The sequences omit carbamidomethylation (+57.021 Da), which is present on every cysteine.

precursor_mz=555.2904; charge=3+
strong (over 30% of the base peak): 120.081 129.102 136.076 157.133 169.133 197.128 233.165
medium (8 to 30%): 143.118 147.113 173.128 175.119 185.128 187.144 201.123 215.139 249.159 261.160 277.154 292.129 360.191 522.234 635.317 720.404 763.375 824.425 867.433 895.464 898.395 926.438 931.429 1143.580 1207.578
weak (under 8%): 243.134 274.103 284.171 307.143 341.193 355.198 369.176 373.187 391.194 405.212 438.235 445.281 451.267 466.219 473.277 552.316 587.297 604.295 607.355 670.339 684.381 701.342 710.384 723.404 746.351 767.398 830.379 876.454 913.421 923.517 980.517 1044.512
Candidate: FIPVYITENM[Oxidation]VGHK (0.99)
Modified residues: oxidation on M10
Monoisotopic mass: 1662.8440 Da
Precursor mass error: +3.2 ppm
Share of listed intensity explained: 47%
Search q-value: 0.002
Residues whose order the peaks leave open: F1-I2, P3-V4, M10-V11
Assignments: 147.11 (y(1)); 284.17 (y(2)); 341.19 (y(3)); 587.30 (y(5)); 701.34 (y(6)); 830.38 (y(7)); 931.43 (y(8)); 466.22 (y(8)++); 1044.51 (y(9)); 1207.58 (y(10)); 604.30 (y(10)++); 261.16 (b(2)); 129.10 (y(1)-H2O); 867.43 (y(8)-CH4SO); 913.42 (y(8)-H2O); 980.52 (y(9)-CH4SO); 1143.58 (y(10)-CH4SO); 233.17 (a(2)); 360.19 (PVY internal); 473.28 (IPVY internal); 120.08 (immonium F); 136.08 (immonium Y)

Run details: The proteins had been digested by trypsin. Run on Q Exactive HF.